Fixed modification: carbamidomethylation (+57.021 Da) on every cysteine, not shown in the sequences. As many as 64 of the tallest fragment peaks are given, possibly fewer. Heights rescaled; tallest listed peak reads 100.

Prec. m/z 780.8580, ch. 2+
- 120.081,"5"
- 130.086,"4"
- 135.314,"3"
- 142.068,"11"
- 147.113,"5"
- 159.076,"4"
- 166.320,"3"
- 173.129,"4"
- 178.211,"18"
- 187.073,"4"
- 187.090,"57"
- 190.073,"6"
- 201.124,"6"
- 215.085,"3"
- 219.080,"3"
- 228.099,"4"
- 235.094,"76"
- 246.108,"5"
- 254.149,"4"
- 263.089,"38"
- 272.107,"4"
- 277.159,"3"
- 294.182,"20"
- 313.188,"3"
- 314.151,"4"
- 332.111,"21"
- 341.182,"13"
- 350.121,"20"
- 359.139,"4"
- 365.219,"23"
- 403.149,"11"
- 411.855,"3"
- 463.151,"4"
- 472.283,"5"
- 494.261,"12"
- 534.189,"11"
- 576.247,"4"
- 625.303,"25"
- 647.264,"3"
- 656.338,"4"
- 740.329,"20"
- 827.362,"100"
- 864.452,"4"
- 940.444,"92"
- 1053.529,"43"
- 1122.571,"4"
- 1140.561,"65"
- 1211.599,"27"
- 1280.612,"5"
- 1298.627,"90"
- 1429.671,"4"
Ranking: {"MMSASLLSDMEAFK": "almost certain"}
Modified residues: none; Theoretical neutral mass: 1559.7034 Da; Precursor error: -1.2 ppm; Matched intensity: 81%; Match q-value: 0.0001; Precursor neutral mass: 1559.701 Da; Order taken from the database: none
Peak assignments: 827.362 (y7) | 940.444 (y8) | 1298.627 (y12) | 235.094 (a2) | 1140.561 (y10) | 1053.529 (y9) | 263.089 (b2) | 1211.599 (y11) | 625.303 (y5) | 365.219 (y3) | 332.111 (b3-H2O) | 294.182 (y2) | 350.121 (b3) | 740.329 (y6) | 494.261 (y4) | 403.149 (b4-H2O) | 201.124 (int(SL)) | 147.113 (y1) | 120.081 (imm(F)) | 246.108 (int(SAS)) | 1280.612 (y12-H2O) | 228.099 (int(SAS-H2O)) | 1429.671 (y13) | 159.076 (int(SA)) | 130.086 (y1-NH3) | 173.129 (int(SL-CO)) | 463.151 (int(SDME)) | 219.080 (int(MS))

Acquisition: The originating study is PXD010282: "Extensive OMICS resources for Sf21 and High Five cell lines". The study covers Spodoptera frugiperda and Trichoplusia ni. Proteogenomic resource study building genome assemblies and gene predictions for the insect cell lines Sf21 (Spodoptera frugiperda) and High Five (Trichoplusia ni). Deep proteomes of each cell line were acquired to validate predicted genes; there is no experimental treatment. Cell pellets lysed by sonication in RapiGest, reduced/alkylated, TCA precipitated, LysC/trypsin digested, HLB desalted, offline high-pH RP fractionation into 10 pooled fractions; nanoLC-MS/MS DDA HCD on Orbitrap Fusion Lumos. Sample conditions: strain: High Five; material: cells; extract: tryptic peptides, high pH reversed-phase prefractionated; method: MaxQuant Andromeda peak list, HCD FTMS. The enzyme used for digestion was trypsin. Processing: isotope clusters collapsed and converted to charge 1; other peaks left as measured.